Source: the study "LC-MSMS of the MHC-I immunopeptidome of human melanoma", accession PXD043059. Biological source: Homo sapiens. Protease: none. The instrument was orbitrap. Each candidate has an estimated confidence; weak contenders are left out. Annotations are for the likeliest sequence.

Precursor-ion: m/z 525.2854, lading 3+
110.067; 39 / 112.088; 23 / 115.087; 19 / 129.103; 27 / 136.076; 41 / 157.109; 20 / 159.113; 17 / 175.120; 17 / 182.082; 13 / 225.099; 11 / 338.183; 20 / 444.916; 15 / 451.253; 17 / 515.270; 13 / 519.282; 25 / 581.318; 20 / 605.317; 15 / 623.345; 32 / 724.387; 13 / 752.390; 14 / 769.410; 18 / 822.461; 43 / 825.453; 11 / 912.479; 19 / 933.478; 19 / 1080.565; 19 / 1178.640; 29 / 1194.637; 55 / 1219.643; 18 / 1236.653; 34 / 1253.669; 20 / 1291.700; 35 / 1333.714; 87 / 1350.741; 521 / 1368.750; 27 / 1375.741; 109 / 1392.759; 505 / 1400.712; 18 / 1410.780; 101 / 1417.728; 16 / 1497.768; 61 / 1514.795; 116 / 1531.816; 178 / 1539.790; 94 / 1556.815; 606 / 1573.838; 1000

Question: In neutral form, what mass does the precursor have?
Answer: The value is 1572.834 Da, the product of (m/z − 1.00728) and 3.

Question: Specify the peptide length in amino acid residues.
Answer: 11 residues.

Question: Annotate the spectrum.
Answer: Imm-R-NH3 112.088 | Imm-Y 136.076 | y1+ 182.082 | y2+ 338.183 | precursor-H2O+++ 519.282 | y4-NH3+ 605.317 | b4+ 623.345 | a5+ 724.387 | b5+ 752.390 | y6+ 822.461 | y7-H2O+ 933.478 | b8+ 1080.565 | b9-NH3+ 1219.643 | b9+ 1236.653 | b10-NH3+ 1375.741 | b10+ 1392.759 | y10-NH3+ 1400.712 | y10+ 1417.728 | precursor+ 1573.838

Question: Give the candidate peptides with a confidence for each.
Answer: RFYRESLQRRY (0.99)

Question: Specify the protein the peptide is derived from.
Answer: Exosome complex component RRP46 (EXOSC5, Q9NQT4), residues 222 to 232.

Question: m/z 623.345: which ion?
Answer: The peak at m/z 623.345 is b4+: the first 4 residues (RFYR), charge 1+.